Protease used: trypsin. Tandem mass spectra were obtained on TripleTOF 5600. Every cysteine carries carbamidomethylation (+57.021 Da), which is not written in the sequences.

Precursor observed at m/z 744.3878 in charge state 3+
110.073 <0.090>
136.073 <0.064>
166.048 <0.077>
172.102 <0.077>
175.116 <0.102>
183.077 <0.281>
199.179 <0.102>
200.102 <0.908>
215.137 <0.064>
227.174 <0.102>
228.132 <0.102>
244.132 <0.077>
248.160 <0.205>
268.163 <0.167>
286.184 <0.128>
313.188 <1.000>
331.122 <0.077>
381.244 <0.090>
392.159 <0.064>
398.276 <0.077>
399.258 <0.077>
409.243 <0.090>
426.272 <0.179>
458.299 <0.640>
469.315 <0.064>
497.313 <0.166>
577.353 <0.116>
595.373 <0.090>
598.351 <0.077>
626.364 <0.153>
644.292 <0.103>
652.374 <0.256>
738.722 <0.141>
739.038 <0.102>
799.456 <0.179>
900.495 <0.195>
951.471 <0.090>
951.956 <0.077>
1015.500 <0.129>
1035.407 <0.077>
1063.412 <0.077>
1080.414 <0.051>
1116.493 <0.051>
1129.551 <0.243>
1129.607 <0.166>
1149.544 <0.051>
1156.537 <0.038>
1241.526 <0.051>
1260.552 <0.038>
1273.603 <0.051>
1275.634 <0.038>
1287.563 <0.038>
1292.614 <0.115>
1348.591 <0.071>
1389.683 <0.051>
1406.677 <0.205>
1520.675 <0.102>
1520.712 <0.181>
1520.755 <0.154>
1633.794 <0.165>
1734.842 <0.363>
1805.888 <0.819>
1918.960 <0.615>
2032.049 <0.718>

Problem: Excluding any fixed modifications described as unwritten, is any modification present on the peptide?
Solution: No reportable modification.

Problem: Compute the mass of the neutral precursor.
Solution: (m/z − 1.00728) × 3 = 2230.142 Da.

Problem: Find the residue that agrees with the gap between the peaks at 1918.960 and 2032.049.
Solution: With a residue mass of 113.084, leucine or isoleucine (L/I) matches the gap of 113.089.

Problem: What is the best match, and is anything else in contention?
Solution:
  AQLLATLNNYNDTFGHPITK [0.99]

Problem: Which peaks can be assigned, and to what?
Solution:
m/z 110.073: imm(H)
m/z 136.073: imm(Y)
m/z 183.077: b2-NH3
m/z 199.179: int(LL-CO)
m/z 200.102: b2
m/z 215.137: int(TL)
m/z 227.174: int(LL)
m/z 228.132: int(LN)
m/z 248.160: y2
m/z 313.188: b3
m/z 331.122: int(NDT)
m/z 392.159: int(NNY)
m/z 398.276: a4
m/z 399.258: int(LLAT)
m/z 409.243: b4-NH3
m/z 426.272: b4
m/z 458.299: y4
m/z 469.315: a5
m/z 497.313: b5
m/z 577.353: y5-H2O
m/z 598.351: b6
m/z 652.374: y6
m/z 738.722: p-NH3³⁺
m/z 799.456: y7
m/z 900.495: y8
m/z 951.471: y17-NH3²⁺
m/z 1129.551: y10
m/z 1292.614: y11
m/z 1406.677: y12
m/z 1520.712: y13
m/z 1633.794: y14
m/z 1734.842: y15
m/z 1805.888: y16
m/z 1918.960: y17
m/z 2032.049: y18